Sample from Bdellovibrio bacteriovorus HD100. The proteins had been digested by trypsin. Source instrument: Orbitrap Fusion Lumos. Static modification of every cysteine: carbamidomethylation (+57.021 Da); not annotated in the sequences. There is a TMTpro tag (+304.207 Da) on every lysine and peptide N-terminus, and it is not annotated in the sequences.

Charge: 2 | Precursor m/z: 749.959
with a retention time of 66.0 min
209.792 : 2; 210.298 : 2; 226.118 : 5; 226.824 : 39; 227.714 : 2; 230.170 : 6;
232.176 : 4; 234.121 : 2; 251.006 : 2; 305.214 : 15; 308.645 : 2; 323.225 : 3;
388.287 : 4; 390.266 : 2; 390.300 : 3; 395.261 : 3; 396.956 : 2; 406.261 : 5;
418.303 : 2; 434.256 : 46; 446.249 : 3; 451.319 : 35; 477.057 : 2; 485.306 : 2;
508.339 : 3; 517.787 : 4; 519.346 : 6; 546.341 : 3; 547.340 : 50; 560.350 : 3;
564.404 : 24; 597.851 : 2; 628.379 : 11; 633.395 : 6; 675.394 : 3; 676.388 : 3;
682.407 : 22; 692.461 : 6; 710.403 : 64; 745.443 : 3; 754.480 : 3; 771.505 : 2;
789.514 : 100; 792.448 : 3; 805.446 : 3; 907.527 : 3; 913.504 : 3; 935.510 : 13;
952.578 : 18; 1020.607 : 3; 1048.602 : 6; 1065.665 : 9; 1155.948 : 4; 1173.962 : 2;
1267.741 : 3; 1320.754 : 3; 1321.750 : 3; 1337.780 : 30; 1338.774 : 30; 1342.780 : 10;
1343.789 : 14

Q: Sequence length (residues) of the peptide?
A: 7 amino acid residues.

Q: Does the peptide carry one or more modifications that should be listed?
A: No, nothing to report.

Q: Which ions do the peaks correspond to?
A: y(1) +K (451.319), y(2) +L (564.404), y(3) +Q (692.461), y(4) +P (789.514), y(4)++ (395.261), y(5) +Y (952.578), y(6) +L (1065.665), b(1) +E (434.256), b(2) +L (547.340), b(3) +Y (710.403), b(5) +PQ (935.510), b(6) +L (1048.602), y(4)-H2O (771.505), a(1) (406.261), a(2) (519.346), a(3) (682.407), a(6) (1020.607), PQ internal (226.118), intact tag (305.214)

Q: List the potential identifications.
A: ELYPQLK
Probability: 0.99

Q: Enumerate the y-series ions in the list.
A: y1, y2, y3, y4, y5 and y6.

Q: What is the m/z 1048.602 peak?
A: m/z 1048.602 is labelled b(6), which refers to the first 6 residues (ELYPQL), charge 1+.